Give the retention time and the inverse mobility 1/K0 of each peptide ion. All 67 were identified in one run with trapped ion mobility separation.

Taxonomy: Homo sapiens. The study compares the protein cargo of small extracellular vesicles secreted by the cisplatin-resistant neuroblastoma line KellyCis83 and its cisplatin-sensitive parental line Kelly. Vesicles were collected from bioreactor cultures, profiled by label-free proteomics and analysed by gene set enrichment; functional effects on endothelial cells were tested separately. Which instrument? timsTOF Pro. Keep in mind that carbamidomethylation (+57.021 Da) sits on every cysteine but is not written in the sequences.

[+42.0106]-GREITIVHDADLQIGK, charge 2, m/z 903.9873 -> 1/K0 1.157, RT 30.8 min
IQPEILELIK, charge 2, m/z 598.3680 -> 1/K0 0.918, RT 46.3 min
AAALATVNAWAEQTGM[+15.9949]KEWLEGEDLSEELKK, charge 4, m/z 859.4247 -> 1/K0 1.053, RT 48.1 min
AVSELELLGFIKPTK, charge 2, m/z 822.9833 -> 1/K0 1.124, RT 45.7 min
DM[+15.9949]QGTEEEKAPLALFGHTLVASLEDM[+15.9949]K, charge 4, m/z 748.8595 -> 1/K0 0.973, RT 49.9 min
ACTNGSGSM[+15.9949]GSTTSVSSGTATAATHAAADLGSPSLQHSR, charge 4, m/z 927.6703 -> 1/K0 1.108, RT 26.8 min
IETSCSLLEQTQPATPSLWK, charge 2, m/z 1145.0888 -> 1/K0 1.262, RT 41.6 min
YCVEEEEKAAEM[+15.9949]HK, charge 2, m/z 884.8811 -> 1/K0 1.163, RT 13.6 min
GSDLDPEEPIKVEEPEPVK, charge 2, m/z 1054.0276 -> 1/K0 1.194, RT 30.1 min
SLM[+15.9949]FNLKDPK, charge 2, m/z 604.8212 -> 1/K0 0.950, RT 22.8 min
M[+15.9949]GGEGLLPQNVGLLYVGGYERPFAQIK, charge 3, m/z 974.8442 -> 1/K0 1.169, RT 49.8 min
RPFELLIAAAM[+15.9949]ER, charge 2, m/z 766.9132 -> 1/K0 1.048, RT 37.8 min
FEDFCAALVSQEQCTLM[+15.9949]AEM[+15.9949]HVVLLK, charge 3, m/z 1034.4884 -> 1/K0 1.192, RT 52.0 min
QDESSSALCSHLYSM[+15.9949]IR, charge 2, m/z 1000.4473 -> 1/K0 1.215, RT 28.0 min
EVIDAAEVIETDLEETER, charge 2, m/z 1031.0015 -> 1/K0 1.183, RT 51.9 min
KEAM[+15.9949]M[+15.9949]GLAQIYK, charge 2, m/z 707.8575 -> 1/K0 0.983, RT 17.5 min
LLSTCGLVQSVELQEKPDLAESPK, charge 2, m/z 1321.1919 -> 1/K0 1.391, RT 39.8 min
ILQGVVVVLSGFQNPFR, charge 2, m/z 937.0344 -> 1/K0 1.135, RT 58.1 min
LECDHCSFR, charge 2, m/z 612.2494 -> 1/K0 0.916, RT 11.1 min
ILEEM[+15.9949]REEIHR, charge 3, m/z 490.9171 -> 1/K0 0.769, RT 12.1 min
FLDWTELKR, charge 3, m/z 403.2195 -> 1/K0 0.748, RT 33.1 min
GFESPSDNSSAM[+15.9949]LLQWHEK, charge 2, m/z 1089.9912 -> 1/K0 1.194, RT 31.8 min
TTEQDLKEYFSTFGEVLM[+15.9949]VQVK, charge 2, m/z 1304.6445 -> 1/K0 1.352, RT 54.4 min
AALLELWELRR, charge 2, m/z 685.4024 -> 1/K0 1.016, RT 41.8 min
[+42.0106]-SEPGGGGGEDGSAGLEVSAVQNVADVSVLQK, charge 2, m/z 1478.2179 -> 1/K0 1.378, RT 48.5 min
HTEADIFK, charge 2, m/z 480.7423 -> 1/K0 0.819, RT 20.8 min
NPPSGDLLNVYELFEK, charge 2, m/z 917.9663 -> 1/K0 1.131, RT 53.8 min
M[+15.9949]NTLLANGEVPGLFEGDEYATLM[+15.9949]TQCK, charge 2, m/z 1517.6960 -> 1/K0 1.377, RT 47.9 min
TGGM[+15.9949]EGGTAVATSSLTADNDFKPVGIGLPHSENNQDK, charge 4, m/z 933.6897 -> 1/K0 1.058, RT 34.0 min
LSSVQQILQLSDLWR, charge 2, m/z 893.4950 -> 1/K0 1.085, RT 57.7 min
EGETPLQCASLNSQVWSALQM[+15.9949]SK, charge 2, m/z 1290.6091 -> 1/K0 1.306, RT 45.6 min
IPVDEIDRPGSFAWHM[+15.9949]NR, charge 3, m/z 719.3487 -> 1/K0 0.955, RT 29.6 min
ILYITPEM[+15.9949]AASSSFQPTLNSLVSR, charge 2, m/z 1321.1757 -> 1/K0 1.350, RT 50.1 min
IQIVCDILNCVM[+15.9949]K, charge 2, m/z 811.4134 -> 1/K0 1.048, RT 45.8 min
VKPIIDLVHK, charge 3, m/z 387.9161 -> 1/K0 0.723, RT 22.1 min
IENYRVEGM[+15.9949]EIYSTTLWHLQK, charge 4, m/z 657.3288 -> 1/K0 0.918, RT 37.1 min
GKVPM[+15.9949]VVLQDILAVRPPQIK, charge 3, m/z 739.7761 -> 1/K0 0.984, RT 44.8 min
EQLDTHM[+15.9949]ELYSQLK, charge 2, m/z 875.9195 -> 1/K0 1.118, RT 24.4 min
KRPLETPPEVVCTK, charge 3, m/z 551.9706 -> 1/K0 0.788, RT 16.0 min
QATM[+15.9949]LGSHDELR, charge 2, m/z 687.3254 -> 1/K0 0.983, RT 12.5 min
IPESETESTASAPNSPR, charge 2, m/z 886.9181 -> 1/K0 1.058, RT 14.8 min
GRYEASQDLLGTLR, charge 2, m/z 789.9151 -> 1/K0 1.055, RT 28.9 min
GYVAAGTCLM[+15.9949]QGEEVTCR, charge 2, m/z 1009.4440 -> 1/K0 1.159, RT 25.1 min
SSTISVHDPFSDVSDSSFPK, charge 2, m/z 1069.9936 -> 1/K0 1.195, RT 36.9 min
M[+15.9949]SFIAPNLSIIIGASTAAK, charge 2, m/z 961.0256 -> 1/K0 1.164, RT 51.9 min
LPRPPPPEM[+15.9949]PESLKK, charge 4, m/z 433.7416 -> 1/K0 0.755, RT 16.7 min
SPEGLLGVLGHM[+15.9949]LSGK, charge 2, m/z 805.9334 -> 1/K0 1.117, RT 43.1 min
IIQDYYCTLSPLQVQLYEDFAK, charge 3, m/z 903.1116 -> 1/K0 0.998, RT 55.4 min
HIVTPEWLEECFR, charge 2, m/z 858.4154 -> 1/K0 1.076, RT 42.3 min
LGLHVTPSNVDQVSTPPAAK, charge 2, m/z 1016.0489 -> 1/K0 1.175, RT 27.3 min
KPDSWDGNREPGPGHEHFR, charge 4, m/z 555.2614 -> 1/K0 0.859, RT 11.3 min
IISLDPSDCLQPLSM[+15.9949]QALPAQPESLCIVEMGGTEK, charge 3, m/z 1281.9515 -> 1/K0 1.139, RT 53.0 min
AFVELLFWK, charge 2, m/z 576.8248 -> 1/K0 0.892, RT 53.8 min
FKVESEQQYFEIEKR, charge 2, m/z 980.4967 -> 1/K0 1.163, RT 26.2 min
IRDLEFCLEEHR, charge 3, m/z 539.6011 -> 1/K0 0.806, RT 25.3 min
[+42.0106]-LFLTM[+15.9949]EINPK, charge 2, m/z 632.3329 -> 1/K0 0.940, RT 46.3 min
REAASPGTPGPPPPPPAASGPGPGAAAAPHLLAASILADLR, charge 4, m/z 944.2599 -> 1/K0 1.207, RT 48.7 min
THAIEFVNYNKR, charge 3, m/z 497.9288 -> 1/K0 0.813, RT 16.3 min
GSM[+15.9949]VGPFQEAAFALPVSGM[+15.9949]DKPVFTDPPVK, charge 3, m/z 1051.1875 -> 1/K0 1.089, RT 47.3 min
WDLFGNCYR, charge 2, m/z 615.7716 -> 1/K0 0.908, RT 39.3 min
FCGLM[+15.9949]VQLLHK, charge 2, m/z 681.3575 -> 1/K0 0.973, RT 32.1 min
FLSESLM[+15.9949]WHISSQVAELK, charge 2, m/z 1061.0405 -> 1/K0 1.254, RT 42.2 min
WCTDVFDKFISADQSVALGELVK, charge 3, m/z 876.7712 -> 1/K0 0.975, RT 55.5 min
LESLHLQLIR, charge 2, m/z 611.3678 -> 1/K0 0.941, RT 28.0 min
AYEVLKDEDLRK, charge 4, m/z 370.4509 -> 1/K0 0.726, RT 17.3 min
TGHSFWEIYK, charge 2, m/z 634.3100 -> 1/K0 0.941, RT 29.9 min
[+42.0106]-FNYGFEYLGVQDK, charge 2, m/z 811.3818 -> 1/K0 1.047, RT 50.8 min